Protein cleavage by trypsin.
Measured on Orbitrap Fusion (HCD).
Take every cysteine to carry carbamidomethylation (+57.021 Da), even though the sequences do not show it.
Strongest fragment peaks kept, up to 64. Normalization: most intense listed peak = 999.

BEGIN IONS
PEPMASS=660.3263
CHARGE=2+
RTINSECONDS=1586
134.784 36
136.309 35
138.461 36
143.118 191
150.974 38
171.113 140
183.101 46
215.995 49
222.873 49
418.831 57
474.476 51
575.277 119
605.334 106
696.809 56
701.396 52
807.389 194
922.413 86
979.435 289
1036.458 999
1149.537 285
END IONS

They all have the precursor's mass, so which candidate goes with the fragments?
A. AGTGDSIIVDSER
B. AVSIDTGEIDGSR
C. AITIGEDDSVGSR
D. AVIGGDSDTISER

Pick D, AVIGGDSDTISER. b and y ion matches: 0 for A, 3 for B, 0 for C and 8 for D.

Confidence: 0.99
Peak labels:
1036.458	y10
979.435	y9
1149.537	y11
807.389	y7
143.118	a2
171.113	b2
575.277	y11++
605.334	y5
922.413	y8